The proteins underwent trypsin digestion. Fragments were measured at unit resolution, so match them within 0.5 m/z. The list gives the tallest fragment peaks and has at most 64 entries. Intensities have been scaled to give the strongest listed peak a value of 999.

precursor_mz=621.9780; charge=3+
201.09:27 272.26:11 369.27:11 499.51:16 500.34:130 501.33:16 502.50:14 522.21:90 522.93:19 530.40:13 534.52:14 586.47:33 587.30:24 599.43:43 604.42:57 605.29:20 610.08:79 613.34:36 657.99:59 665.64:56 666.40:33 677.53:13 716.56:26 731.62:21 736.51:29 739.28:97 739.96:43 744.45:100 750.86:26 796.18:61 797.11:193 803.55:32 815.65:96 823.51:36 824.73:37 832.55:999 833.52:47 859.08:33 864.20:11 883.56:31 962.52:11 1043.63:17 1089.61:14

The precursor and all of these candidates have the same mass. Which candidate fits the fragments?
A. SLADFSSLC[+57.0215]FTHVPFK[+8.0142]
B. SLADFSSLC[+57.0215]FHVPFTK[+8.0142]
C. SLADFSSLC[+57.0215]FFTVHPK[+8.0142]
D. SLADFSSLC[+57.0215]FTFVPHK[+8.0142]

B.

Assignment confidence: 99%
Ion assignments:
| m/z | ion |
|---|---|
| 201.09 | b2 |
| 272.26 | b3 |
| 500.34 | y4 |
| 501.33 | y4 13C |
| 522.21 | y8^2 |
| 599.43 | y5 |
| 613.34 | y10-H2O^2 |
| 731.62 | b13^2 |
| 736.51 | y6 |
| 739.28 | y12^2 |
| 797.11 | y13^2 |
| 823.51 | y14-H2O^2 |
| 832.55 | y14^2 |
| 883.56 | y7 |
| 1043.63 | y8 |